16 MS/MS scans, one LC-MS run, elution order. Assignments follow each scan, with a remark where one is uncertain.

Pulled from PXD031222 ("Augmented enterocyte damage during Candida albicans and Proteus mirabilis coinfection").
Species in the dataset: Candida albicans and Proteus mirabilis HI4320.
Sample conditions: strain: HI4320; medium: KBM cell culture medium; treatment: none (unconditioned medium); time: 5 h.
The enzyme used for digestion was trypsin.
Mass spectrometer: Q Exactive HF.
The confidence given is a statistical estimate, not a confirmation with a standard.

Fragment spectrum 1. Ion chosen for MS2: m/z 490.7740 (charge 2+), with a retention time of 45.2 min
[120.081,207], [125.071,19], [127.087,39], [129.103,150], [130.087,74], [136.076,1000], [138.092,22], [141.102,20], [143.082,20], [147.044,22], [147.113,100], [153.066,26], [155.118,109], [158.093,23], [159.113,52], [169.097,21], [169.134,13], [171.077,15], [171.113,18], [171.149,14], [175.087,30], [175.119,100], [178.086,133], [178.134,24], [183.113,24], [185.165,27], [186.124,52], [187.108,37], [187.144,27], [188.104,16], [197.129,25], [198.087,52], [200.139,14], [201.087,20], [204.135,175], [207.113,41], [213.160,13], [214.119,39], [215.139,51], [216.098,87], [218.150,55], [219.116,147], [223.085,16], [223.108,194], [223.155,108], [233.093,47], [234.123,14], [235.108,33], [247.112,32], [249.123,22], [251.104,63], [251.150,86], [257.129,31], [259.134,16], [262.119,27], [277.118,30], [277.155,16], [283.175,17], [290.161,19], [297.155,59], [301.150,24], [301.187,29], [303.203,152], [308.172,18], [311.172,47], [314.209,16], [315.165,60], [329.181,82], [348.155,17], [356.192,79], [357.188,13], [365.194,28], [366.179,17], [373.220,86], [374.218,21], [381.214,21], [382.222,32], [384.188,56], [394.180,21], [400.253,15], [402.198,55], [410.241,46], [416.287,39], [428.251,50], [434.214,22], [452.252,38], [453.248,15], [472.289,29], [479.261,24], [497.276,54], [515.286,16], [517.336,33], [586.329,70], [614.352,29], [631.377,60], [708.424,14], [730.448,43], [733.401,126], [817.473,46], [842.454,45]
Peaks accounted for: 147.113 [y1 +K]; 204.135 [y2 +G]; 303.203 [y3 +V]; 416.287 [y4 +L]; 517.336 [y5 +T]; 631.377 [y6 +N]; 730.448 [y7 +V]; 817.473 [y8 +S]; 251.104 [b2 +YS]; 129.103 [y1-H2O]; 130.087 [y1-NH3]; 186.124 [y2-H2O]; 187.108 [y2-NH3]; 614.352 [y6-NH3]; 233.093 [b2-H2O]; 223.108 [a2]; 297.155 [VNT-H2O internal]; 301.150 [SVN internal]; 311.172 [NTL-H2O internal]; 314.209 [TLV internal]; 315.165 [VNT internal]; 329.181 [NTL internal]; 402.198 [SVNT internal]; 428.251 [VNTL internal]; 136.076 [immonium Y]
Peptide candidates:
- YSVNTLVGK, secure
Formula: C44H73N11O14
Monoisotopic mass: 979.5338 Da

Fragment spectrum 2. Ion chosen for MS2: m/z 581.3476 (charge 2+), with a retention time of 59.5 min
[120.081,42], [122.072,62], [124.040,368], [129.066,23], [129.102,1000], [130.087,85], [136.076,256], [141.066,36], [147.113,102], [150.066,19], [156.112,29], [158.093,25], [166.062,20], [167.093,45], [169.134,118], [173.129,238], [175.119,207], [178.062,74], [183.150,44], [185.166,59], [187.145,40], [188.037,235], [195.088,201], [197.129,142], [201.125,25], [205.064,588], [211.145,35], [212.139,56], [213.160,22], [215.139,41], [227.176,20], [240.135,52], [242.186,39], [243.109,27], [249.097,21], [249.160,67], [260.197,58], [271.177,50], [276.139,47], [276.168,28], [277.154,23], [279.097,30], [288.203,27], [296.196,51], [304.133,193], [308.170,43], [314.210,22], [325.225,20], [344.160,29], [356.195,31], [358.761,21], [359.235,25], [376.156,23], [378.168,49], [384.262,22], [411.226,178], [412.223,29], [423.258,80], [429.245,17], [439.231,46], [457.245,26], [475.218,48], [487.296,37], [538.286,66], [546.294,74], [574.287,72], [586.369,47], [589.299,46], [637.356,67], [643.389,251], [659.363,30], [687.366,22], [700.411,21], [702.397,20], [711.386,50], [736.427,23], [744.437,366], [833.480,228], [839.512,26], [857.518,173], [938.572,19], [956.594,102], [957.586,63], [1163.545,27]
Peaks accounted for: 147.113 [y1 +K]; 260.197 [y2 +L]; 423.258 [y3 +Y]; 538.286 [y4 +D]; 637.356 [y5 +V]; 736.427 [y6 +V]; 833.480 [y7 +P]; 201.125 [b2 +SL]; 129.102 [y1-H2O]; 130.087 [y1-NH3]; 242.186 [y2-H2O]; 173.129 [a2]; 136.076 [immonium Y]
Peptide candidates:
- SLKPVVDYLK, secure
Formula: C55H92N12O15
Monoisotopic mass: 1160.6805 Da

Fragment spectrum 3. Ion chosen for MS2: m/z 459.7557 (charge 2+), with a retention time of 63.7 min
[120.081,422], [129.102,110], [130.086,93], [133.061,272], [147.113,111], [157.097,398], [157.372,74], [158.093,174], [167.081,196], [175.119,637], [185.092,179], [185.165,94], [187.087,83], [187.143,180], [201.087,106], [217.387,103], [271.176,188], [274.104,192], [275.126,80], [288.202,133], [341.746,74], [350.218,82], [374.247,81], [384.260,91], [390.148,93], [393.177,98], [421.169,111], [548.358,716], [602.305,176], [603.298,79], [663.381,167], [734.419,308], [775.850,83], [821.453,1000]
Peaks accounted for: 175.119 [y1 +R]; 288.202 [y2 +L]; 548.358 [y4 +FL]; 663.381 [y5 +D]; 734.419 [y6 +A]; 821.453 [y7 +S]; 185.092 [b2 +PS]; 158.093 [y1-NH3]; 271.176 [y2-NH3]; 384.260 [y3-NH3]; 167.081 [b2-H2O]; 157.097 [a2]; 274.104 [SAD internal]; 421.169 [SADF internal]; 120.081 [immonium F]
Peptide candidates:
- PSADFLLR, secure
Formula: C42H67N11O12
Monoisotopic mass: 917.4971 Da

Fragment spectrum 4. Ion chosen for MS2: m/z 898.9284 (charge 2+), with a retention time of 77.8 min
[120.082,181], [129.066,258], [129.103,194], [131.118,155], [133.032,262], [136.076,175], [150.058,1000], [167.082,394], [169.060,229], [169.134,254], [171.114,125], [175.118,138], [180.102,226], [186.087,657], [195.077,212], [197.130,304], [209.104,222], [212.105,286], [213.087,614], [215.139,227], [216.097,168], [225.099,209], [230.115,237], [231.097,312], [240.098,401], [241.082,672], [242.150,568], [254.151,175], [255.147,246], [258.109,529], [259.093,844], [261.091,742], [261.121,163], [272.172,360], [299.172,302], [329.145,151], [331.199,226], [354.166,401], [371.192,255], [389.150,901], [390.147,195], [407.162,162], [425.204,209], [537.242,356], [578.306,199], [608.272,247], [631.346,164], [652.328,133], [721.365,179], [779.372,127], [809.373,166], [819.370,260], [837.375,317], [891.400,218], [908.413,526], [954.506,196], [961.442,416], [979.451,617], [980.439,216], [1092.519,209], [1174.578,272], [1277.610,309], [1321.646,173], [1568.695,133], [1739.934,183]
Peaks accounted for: 150.058 [y1 +M]; 407.162 [y3 +QE]; 259.093 [b2 +EE]; 837.375 [b7]; 908.413 [b8 +A]; 979.451 [b9 +A]; 1277.610 [b12 +LGQ]; 261.091 [y2-H2O]; 389.150 [y3-H2O]; 241.082 [b2-H2O]; 354.166 [b3-H2O]; 425.204 [b4-H2O]; 819.370 [b7-H2O]; 961.442 [b9-H2O]; 231.097 [a2]; 171.114 [LG internal]; 186.087 [GQ internal]; 209.104 [HA internal]; 230.115 [EQ-CO internal]; 240.098 [EQ-H2O internal]; 242.150 [QI internal]; 258.109 [EQ internal]; 299.172 [LGQ internal]; 329.145 [AEQ internal]; 371.192 [IQE internal]
Peptide candidates:
- EEIAEQHAALGQIQEM, secure
Formula: C75H121N21O28S
Monoisotopic mass: 1795.8411 Da

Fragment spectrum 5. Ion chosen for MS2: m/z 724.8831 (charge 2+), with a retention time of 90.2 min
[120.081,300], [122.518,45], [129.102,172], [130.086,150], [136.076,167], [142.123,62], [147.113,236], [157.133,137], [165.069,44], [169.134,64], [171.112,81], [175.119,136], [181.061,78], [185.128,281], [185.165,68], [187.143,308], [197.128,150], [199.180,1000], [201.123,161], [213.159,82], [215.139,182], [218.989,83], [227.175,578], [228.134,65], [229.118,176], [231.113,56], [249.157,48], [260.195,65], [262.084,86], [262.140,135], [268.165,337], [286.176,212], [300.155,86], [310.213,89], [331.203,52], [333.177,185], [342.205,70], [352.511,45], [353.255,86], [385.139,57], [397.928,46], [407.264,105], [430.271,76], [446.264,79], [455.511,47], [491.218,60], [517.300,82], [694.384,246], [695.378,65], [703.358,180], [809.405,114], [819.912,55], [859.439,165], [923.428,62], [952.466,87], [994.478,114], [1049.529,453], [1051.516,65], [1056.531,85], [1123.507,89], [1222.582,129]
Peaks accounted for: 147.113 [y1 +K]; 260.195 [y2 +L]; 407.264 [y3 +F]; 694.384 [y6 +GTE]; 809.405 [y7 +N(+0.98)]; 994.478 [y9 +AN]; 1123.507 [y10 +E]; 1222.582 [y11 +V]; 227.175 [b2 +II]; 129.102 [y1-H2O]; 130.086 [y1-NH3]; 199.180 [a2]; 300.155 [VEA internal]; 120.081 [immonium F]
Peptide candidates:
- IIVEANN(+0.98)GTEFLK, secure
Formula: C65H105N15O22
Monoisotopic mass: 1447.7559 Da

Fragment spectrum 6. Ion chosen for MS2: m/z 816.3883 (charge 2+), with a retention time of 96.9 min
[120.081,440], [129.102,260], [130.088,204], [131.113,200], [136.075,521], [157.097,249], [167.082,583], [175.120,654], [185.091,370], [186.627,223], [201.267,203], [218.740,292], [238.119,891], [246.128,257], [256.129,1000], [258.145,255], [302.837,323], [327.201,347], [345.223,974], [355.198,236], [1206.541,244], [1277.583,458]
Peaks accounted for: 175.120 [y1 +R]; 345.223 [y3 +LG]; 1206.541 [y11]; 1277.583 [y12 +A]; 185.091 [b2 +PS]; 256.129 [b3 +A]; 355.198 [b4 +V]; 167.082 [b2-H2O]; 238.119 [b3-H2O]; 157.097 [a2]; 327.201 [a4]; 258.145 [SAV internal]
Peptide candidates:
- PSAVADMENLSGDLGR, probable
Formula: C66H110N20O26S
Monoisotopic mass: 1630.7621 Da

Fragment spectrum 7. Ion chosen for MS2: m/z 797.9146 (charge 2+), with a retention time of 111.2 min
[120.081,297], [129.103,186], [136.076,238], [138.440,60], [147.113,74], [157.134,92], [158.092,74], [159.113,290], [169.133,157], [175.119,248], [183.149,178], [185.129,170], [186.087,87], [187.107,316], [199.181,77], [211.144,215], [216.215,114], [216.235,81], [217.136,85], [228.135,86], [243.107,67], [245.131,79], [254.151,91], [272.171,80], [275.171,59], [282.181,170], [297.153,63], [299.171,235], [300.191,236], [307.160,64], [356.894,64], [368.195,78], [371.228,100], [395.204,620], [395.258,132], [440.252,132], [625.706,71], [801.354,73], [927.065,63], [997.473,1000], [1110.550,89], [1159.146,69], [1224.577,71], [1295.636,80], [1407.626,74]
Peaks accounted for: 175.119 [y1 +R]; 395.204 [y3 +GY]; 801.354 [y7]; 997.473 [y9 +PV]; 1110.550 [y10 +I]; 1295.636 [y12 +AN]; 187.107 [b2 +SV]; 300.191 [b3 +L]; 371.228 [b4 +A]; 158.092 [y1-NH3]; 282.181 [b3-H2O]; 159.113 [a2]; 157.134 [LA-CO internal]; 183.149 [IP-CO internal]; 185.129 [LA internal]; 186.087 [AN internal]; 211.144 [IP internal]; 228.135 [NI internal]; 254.151 [PVG internal]; 299.171 [LAN internal]; 136.076 [immonium Y]
Peptide candidates:
- SVLANIPVGYADGYR, secure
Formula: C72H111N19O22
Monoisotopic mass: 1593.8151 Da

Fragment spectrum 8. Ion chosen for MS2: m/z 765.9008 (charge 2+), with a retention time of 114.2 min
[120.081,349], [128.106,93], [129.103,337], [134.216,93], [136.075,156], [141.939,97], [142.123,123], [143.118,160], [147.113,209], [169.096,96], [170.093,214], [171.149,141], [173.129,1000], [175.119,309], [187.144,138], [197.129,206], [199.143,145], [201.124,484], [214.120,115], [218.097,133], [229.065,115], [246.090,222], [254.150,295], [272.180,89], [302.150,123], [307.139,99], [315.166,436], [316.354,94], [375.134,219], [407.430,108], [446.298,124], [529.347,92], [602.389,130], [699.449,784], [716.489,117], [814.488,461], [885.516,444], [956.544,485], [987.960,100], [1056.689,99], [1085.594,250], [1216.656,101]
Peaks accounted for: 175.119 [y1 +R]; 529.347 [y5]; 699.449 [y7 +GL]; 814.488 [y8 +N(+0.98)]; 885.516 [y9 +A]; 956.544 [y10 +A]; 1085.594 [y11 +E]; 201.124 [b2 +TV]; 315.166 [b3 +N]; 173.129 [a2]; 214.120 [VN internal]; 218.097 [NM-CO internal]; 246.090 [NM internal]; 375.134 [NME internal]
Peptide candidates:
- TVNMEAAN(+0.98)GLAAVLR, secure
Formula: C64H111N19O22S
Monoisotopic mass: 1529.7872 Da

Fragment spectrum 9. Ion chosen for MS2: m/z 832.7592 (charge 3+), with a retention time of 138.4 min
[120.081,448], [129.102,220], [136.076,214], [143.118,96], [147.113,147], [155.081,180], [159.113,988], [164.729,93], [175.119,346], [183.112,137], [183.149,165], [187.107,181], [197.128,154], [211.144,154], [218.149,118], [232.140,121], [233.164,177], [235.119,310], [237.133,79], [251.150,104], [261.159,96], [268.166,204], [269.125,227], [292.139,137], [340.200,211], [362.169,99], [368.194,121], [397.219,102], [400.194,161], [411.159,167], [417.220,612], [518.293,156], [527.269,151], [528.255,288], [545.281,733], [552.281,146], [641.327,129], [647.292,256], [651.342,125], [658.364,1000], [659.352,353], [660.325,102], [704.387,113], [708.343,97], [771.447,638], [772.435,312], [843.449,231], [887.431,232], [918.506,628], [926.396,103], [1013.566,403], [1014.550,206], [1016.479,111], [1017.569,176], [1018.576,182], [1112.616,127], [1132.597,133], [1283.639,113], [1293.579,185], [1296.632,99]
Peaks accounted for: 175.119 [y1 +R]; 232.140 [y2 +G]; 417.220 [y4 +GQ]; 545.281 [y5 +Q]; 658.364 [y6 +I]; 771.447 [y7 +I]; 918.506 [y8 +F]; 1017.569 [y9 +V]; 1132.597 [y10 +D]; 187.107 [b2 +SV]; 400.194 [y4-NH3]; 528.255 [y5-NH3]; 641.327 [y6-NH3]; 159.113 [a2]; 155.081 [PG internal]; 197.128 [VP internal]; 233.164 [FI-CO internal]; 235.119 [PH internal]; 251.150 [HL internal]; 261.159 [FI internal]; 269.125 [PGGG internal]; 292.139 [GPH internal]; 362.169 [DVF internal]; 368.194 [PGGGV internal]; 120.081 [immonium F]; 136.076 [immonium Y]; 1018.576 [y9 isotope]
Peptide candidates:
- SVPGGGVGPHLDQYDVFIIQGQGR, probable
Formula: C111H170N32O34
Monoisotopic mass: 2495.2557 Da

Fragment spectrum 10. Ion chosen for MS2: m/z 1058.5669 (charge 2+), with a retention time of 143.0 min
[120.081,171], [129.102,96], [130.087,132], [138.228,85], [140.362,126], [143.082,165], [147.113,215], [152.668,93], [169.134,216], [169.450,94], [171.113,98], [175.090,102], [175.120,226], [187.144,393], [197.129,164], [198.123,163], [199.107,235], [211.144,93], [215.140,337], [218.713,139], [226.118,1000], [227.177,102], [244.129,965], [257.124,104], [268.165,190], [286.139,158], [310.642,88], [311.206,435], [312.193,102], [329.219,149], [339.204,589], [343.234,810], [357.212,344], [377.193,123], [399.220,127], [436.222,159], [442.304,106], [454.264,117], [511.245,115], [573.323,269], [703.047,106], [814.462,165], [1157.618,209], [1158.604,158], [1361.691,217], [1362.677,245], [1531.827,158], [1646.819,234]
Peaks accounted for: 147.113 [y1 +K]; 343.234 [y3 +PV]; 573.323 [y5 +TE]; 814.462 [y7 +QL]; 1157.618 [y10 +SQQ]; 1361.691 [y12 +GF]; 1531.827 [y14 +GL]; 1646.819 [y15 +N(+0.98)]; 143.082 [b2 +AA]; 244.129 [b3 +T]; 357.212 [b4 +L]; 129.102 [y1-H2O]; 130.087 [y1-NH3]; 454.264 [y4-H2O]; 226.118 [b3-H2O]; 339.204 [b4-H2O]; 329.219 [a4]; 169.134 [PV-CO internal]; 171.113 [GL internal]; 187.144 [TL-CO internal]; 197.129 [PV internal]; 215.140 [TL internal]; 227.177 [LL internal]; 257.124 [QQ internal]; 286.139 [LN(+0.98)G internal]; 399.220 [LLN(+0.98)G internal]; 120.081 [immonium F]
Peptide candidates:
- AATLLN(+0.98)GLGFSQQQLTEPVK, probable
Formula: C94H154N24O31
Monoisotopic mass: 2115.1212 Da

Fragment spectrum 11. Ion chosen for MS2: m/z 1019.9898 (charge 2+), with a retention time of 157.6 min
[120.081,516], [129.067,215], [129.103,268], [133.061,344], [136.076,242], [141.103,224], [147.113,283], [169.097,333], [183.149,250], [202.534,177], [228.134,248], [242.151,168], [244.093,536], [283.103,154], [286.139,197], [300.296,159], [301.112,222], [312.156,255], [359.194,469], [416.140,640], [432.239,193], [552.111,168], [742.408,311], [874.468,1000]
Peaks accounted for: 147.113 [y1 +K]; 432.239 [y4 +DGI]; 874.468 [y8]; 244.093 [b2 +N(+0.98)Q]; 301.112 [b3 +G]; 416.140 [b4 +D]; 129.103 [y1-H2O]; 283.103 [b3-H2O]; 141.103 [PA-CO internal]; 169.097 [PA internal]; 286.139 [GDI internal]; 120.081 [immonium F]; 136.076 [immonium Y]
Peptide candidates:
- N(+0.98)QGDIPAYGFTPPFTDGIK, favoured

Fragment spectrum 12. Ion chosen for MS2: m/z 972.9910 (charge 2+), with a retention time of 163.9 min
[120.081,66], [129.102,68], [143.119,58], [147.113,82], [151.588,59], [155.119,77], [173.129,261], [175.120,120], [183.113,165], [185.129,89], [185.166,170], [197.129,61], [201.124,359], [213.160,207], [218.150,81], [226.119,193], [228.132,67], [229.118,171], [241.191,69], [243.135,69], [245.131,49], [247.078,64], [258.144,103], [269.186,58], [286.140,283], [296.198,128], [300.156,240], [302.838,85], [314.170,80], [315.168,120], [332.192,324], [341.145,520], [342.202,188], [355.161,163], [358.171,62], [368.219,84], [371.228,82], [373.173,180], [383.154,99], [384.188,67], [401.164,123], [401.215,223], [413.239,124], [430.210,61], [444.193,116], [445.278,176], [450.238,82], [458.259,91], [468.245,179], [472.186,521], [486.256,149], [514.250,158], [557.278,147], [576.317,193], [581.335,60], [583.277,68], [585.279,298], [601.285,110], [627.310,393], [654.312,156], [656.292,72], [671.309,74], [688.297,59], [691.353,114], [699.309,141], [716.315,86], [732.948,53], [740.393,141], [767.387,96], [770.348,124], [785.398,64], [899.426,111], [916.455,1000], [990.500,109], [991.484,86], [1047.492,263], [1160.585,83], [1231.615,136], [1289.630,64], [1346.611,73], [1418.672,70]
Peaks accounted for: 147.113 [y1 +K]; 218.150 [y2 +A]; 332.192 [y3 +N]; 445.278 [y4 +I]; 576.317 [y5 +M]; 691.353 [y6 +D]; 916.455 [y8 +PQ]; 1047.492 [y9 +M]; 1160.585 [y10 +L]; 1231.615 [y11 +A]; 201.124 [b2 +LS]; 371.228 [b4 +LG]; 486.256 [b5 +D]; 785.398 [b8 +LDA]; 129.102 [y1-H2O]; 315.168 [y3-NH3]; 899.426 [y8-NH3]; 183.113 [b2-H2O]; 296.198 [b3-H2O]; 468.245 [b5-H2O]; 581.335 [b6-H2O]; 767.387 [b8-H2O]; 173.129 [a2]; 458.259 [a5]; 258.144 [SLG internal]; 286.140 [LGD internal]; 300.156 [LDA internal]; 341.145 [PQD internal]; 373.173 [SLGD internal]; 401.164 [GDLD internal]; 413.239 [LDAL internal]; 430.210 [MINA internal]; 472.186 [MPQD internal]; 699.309 [PQDMIN internal]
Peptide candidates:
- LSLGDLDALMPQDMINAK, secure
Formula: C83H141N21O28S2
Monoisotopic mass: 1943.9696 Da

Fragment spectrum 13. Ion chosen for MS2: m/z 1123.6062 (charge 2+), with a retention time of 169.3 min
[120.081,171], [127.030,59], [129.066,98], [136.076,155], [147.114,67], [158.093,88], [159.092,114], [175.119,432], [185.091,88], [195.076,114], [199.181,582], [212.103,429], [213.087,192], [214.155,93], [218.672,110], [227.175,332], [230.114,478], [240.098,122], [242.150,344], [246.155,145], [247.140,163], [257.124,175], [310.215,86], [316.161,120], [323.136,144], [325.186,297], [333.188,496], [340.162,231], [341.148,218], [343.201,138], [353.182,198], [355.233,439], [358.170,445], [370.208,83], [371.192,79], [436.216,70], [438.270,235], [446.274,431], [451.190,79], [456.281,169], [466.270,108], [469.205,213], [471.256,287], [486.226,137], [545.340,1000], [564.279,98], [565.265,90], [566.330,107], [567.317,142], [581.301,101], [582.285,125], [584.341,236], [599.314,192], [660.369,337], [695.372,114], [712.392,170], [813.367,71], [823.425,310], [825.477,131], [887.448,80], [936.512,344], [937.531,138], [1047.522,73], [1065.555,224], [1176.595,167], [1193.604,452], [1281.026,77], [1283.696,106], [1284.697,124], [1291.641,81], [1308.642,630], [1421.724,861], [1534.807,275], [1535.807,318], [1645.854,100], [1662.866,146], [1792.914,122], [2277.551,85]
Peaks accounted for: 175.119 [y1 +R]; 246.155 [y2 +A]; 333.188 [y3 +S]; 446.274 [y4 +L]; 545.340 [y5 +V]; 660.369 [y6 +D]; 823.425 [y7 +Y]; 936.512 [y8 +L]; 1065.555 [y9 +E]; 1193.604 [y10 +Q]; 1308.642 [y11 +D]; 1421.724 [y12 +I]; 1534.807 [y13 +I]; 1662.866 [y14 +Q]; 227.175 [b2 +LL]; 355.233 [b3 +Q]; 456.281 [b4 +T]; 584.341 [b5 +Q]; 712.392 [b6 +Q]; 825.477 [b7 +I]; 158.093 [y1-NH3]; 316.161 [y3-NH3]; 1176.595 [y10-NH3]; 887.448 [y15-NH3²⁺]; 438.270 [b4-H2O]; 566.330 [b5-H2O]; 567.317 [b5-NH3]; 695.372 [b6-NH3]; 199.181 [a2]; 212.103 [QT-H2O internal]; 214.155 [LQ-CO internal]; 230.114 [QT internal]; 242.150 [LQ internal]; 257.124 [QQ internal]; 340.162 [QTQ-H2O internal]; 353.182 [QEL-H2O internal]; 358.170 [QTQ internal]; 370.208 [QQI internal]; 371.192 [QEL internal]; 471.256 [LQTQ internal]; 486.226 [QTQQ internal]; 136.076 [immonium Y]; 1535.807 [y13 isotope]
Peptide candidates:
- LLQTQQIIDQELYDVLSAR, secure
Formula: C99H164N26O33
Monoisotopic mass: 2245.1954 Da

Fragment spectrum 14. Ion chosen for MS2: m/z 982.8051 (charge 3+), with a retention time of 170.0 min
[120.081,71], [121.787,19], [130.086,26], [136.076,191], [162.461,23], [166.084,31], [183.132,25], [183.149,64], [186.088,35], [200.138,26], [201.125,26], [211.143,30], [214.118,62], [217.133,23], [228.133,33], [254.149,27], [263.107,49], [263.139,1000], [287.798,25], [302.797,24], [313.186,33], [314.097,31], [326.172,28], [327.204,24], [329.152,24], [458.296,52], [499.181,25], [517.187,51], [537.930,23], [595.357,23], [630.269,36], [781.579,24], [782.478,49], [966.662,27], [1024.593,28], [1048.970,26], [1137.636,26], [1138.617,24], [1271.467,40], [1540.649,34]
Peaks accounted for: 166.084 [y1 +F]; 263.139 [y2 +P]; 186.088 [b2 +GQ]; 517.187 [b5 +DDT]; 630.269 [b6 +I]; 1271.467 [b11]; 1540.649 [b13 +IR]; 499.181 [b5-H2O]; 183.149 [PI-CO internal]; 200.138 [NL-CO internal]; 211.143 [PI internal]; 214.118 [VN internal]; 228.133 [NL internal]; 313.186 [VVN internal]; 120.081 [immonium F]; 136.076 [immonium Y]
Peptide candidates:
- GQDDTIMEEHDIRPIDMVVVNLYPF, probable
Formula: C130H200N32O42S2
Monoisotopic mass: 2945.3939 Da

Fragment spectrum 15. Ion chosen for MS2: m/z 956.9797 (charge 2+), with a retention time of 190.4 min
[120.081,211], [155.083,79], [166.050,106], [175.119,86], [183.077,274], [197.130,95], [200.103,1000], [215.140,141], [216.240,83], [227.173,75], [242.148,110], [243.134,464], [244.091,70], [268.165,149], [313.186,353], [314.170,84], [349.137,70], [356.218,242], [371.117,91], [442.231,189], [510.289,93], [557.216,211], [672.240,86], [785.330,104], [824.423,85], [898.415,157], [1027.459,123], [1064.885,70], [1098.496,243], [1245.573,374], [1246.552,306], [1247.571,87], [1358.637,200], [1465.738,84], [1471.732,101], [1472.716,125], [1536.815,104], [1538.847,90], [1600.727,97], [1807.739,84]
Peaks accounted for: 371.117 [y3 +QD(+21.98)S]; 557.216 [y5 +SV]; 672.240 [y6 +D]; 785.330 [y7 +I]; 898.415 [y8 +L]; 1027.459 [y9 +E]; 1098.496 [y10 +A]; 1245.573 [y11 +F]; 1358.637 [y12 +L]; 1471.732 [y13 +L]; 200.103 [b2 +AQ]; 313.186 [b3 +L]; 442.231 [b4 +E]; 183.077 [b2-NH3]; 215.140 [LE-CO internal]; 227.173 [LL internal]; 242.148 [QL internal]; 243.134 [LE internal]; 314.170 [AEL internal]; 356.218 [LEL internal]; 120.081 [immonium F]
Peptide candidates:
- AQLELLFAELIDSVQDS plus a sodium ion in place of a proton (+21.982 Da), site not determined, probable

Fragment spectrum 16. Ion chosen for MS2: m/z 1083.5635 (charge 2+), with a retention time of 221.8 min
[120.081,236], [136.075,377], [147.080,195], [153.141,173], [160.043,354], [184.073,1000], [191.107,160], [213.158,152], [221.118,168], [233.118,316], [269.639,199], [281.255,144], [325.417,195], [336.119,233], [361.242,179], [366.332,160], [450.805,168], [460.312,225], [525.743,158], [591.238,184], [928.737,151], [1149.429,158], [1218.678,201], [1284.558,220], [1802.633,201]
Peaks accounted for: 361.242 [y3 +TIK]; 460.312 [y4 +V]; 1218.678 [y11]; 136.075 [immonium Y]
Peptide candidates:
- VSDN(+0.98)GYIVVALNETTEVTIK, uncertain